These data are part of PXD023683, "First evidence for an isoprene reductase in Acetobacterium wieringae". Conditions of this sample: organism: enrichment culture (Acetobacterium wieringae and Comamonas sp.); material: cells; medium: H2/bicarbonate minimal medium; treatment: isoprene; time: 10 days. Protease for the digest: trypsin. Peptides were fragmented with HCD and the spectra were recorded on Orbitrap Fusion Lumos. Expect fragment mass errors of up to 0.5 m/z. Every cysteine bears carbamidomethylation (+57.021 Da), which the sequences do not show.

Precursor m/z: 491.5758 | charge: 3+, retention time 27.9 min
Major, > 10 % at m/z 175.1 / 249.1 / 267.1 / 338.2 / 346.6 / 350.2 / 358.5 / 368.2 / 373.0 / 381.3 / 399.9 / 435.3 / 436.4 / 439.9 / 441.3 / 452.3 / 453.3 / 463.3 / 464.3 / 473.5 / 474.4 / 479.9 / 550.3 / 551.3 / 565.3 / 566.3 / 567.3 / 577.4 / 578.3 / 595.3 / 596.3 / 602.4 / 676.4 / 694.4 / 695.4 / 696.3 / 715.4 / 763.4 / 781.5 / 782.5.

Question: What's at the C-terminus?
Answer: Arginine, R.

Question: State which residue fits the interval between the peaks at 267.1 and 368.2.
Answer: That is a gap of 101.1, so it matches threonine (T) (residue mass 101.0).

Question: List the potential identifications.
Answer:
- EHTLNPSEINYR [firm, 99%]

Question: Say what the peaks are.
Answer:
y1: 175.1
b2-H2O: 249.1
b2: 267.1
y2: 338.2
b6++: 346.6
b3-H2O: 350.2
b3: 368.2
b7-H2O++: 381.3
y7++: 439.9
y3: 452.3
y3 isotope: 453.3
b4-H2O: 463.3
y4: 565.3
y4 isotope: 566.3
b5-H2O: 577.4
b5: 595.3
b5 isotope: 596.3
y5-H2O: 676.4
y5: 694.4
y5 isotope: 695.4
y6-H2O: 763.4
y6: 781.5
y6 isotope: 782.5